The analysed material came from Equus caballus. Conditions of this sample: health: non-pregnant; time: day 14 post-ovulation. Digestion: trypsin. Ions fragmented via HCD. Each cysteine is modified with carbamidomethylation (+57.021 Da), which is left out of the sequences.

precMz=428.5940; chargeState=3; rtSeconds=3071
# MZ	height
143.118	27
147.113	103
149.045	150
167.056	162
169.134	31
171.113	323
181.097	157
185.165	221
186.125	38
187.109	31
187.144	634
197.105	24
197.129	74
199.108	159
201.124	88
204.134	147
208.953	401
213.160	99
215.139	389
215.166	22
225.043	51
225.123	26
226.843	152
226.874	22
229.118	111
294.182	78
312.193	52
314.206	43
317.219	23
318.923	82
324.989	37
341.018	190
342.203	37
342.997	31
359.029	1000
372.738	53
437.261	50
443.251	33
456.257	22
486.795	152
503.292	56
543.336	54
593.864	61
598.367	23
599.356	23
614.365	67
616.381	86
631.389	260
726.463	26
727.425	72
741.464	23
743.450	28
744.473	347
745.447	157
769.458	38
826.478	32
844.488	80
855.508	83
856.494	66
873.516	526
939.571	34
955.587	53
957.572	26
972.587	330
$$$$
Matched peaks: 147.113 y1, 204.134 y2, 317.219 y3, 631.389 y6, 744.473 y7, 372.738 y7++, 873.516 y8, 437.261 y8++, 972.587 y9, 486.795 y9++, 543.336 y10++, 593.864 y11++, 199.108 b2, 312.193 b3, 186.125 y2-H2O, 187.109 y2-NH3, 201.124 y4-NH3++, 614.365 y6-NH3, 726.463 y7-H2O, 855.508 y8-H2O, 856.494 y8-NH3, 181.097 b2-H2O, 294.182 b3-H2O, 171.113 a2, 185.165 int LV-CO, 187.144 int TL-CO, 197.129 int TL-H2O, 213.160 int LV, 215.139 int TL, 229.118 int VE, 314.206 int TLV, 342.203 int LVE, 443.251 int TLVE, 456.257 int EIGR
Best candidate: PTLVEIGRTLGK (0.99)
Modified residues: none
Calculated monoisotopic mass: 1282.7609 Da
Error: -0.6 ppm
Cleavages seen: 9 of 11
From protein: Albumin (ALB, P35747)
Residues the ladder does not order: G7-T9